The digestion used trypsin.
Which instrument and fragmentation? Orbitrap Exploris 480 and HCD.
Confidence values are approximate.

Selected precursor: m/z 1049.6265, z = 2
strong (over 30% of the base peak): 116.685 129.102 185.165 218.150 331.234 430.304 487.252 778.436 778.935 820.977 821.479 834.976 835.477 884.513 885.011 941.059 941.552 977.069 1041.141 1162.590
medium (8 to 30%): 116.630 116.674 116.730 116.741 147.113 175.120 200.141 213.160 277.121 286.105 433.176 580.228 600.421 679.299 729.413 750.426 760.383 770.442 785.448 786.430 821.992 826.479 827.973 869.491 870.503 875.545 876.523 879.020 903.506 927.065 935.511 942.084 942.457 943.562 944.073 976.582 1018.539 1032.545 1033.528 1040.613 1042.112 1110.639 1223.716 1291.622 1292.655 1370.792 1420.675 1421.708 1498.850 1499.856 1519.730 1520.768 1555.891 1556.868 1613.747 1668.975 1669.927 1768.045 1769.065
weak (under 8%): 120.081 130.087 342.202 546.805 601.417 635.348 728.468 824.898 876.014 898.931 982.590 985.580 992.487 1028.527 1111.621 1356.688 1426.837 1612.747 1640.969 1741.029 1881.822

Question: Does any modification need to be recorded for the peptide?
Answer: Negative.

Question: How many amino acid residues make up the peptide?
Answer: 19 residues.

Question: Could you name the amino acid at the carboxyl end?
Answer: Lysine, symbol K.

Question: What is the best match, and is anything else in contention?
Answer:
1. VIEGGKERIQIFQGIVIAK [0.99]

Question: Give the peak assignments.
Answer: imm F 120.08; y1-H2O 129.10; y1-NH3 130.09; y1 147.11; a2 185.17; y2-H2O 200.14; b2 213.16; y2 218.15; y3 331.23; b3 342.20; y4 430.30; b10-H2O 2+ 546.81; y7 728.47; b14 2+ 778.44; b14 2+ isotope 778.94; y14 2+ 821.99; b15 2+ 834.98; b15 2+ isotope 835.48; b8 869.49; y16-NH3 2+ 870.50; y8 875.55; y16 2+ 879.02; b16 2+ 884.51; b16 2+ isotope 885.01; b17 2+ 941.06; y17 2+ 943.56; b18 2+ 976.58; prec-H2O 2+ 1040.61; b10 1110.64; b11 1223.72; b12 1370.79; b13 1498.85; b13 isotope 1499.86; b15 1668.98; b16 1768.05
Another precursor seems to contribute: DTSFEVEEGSDFRIPGDAK, charge 2, m/z 1049.98; its peaks: y5 487.25; b5 580.23; b6 679.30; y8 903.51; y9 1018.54; y11 1162.59; y13 1420.68; b17 1881.82